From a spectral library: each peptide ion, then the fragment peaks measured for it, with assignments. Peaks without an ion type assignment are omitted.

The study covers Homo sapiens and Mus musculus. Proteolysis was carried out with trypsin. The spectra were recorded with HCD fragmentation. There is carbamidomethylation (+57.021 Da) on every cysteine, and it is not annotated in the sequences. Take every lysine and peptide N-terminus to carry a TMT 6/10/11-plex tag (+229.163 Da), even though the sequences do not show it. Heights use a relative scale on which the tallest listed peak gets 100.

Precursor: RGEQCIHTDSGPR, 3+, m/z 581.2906
110.070 <42> <H immonium>; 175.118 <35> <y1>; 230.169 <34> <cleaved tag>; 255.144 <23> <y2-NH3>; 286.671 <12> <b3 2+>; 312.166 <10> <y3-NH3>; 376.176 <18> <y7-H2O 2+>; 416.223 <100> <y4>; 430.715 <51> <b5 2+>; 531.248 <16> <y5>;
555.302 <11> <b3-NH3>; 555.788 <13> <b7 2+>; 572.333 <17> <b3>; 632.298 <38> <y6>; 663.822 <24> <b9 2+>; 664.326 <35> <b9 2+ isotope>; 769.357 <45> <y7>; 843.398 <13> <b5-NH3>; 973.505 <12> <b6>
Reliability: high, 99%

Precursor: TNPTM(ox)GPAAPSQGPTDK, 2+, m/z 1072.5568
230.170 <78> <cleaved tag>; 303.219 <12> <a1>; 331.218 <26> <b1>; 376.275 <92> <y1>; 417.266 <40> <a2>; 427.251 <10> <b2-H2O>; 445.261 <54> <b2>; 491.295 <10> <y2>; 542.317 <9> <b3>; 615.365 <16> <a4>;
643.363 <21> <b4>; 689.401 <30> <y4>; 726.394 <9> <b5-CH4SO>; 746.422 <47> <y5>; 783.419 <14> <b6-CH4SO>; 847.420 <9> <b6>; 874.480 <12> <y6>; 951.513 <25> <b8-CH4SO>; 1022.546 <38> <b9-CH4SO>; 1040.557 <56> <y8-H2O>;
1058.561 <100> <y8>; 1086.544 <11> <b9>; 1129.588 <17> <y9>; 1297.677 <15> <y11>; 1354.712 <13> <y12>; 1437.756 <9> <y13-CH4SO>; 1635.853 <10> <y15-CH4SO>
Reliability: high, 99%

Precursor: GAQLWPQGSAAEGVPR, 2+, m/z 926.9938
175.119 <11> <y1>; 226.118 <8> <internal-PQ>; 230.170 <51> <cleaved tag>; 255.145 <28> <y2-NH3>; 272.171 <23> <y2>; 283.139 <7> <internal-PQG>; 287.191 <18> <b1>; 330.234 <17> <a2>; 358.229 <33> <b2>; 428.261 <32> <y4>;
458.292 <22> <a3>; 486.287 <100> <b3>; 571.376 <33> <a4>; 599.371 <73> <b4>; 769.379 <6> <y8-NH3>; 785.450 <46> <b5>; 843.432 <11> <y9>; 971.487 <5> <y10>; 1050.531 <5> <y11-H2O>; 1051.516 <8> <y11-NH3>;
1068.539 <82> <y11>; 1254.617 <22> <y12>; 1367.701 <10> <y13>
Reliability: high, 99%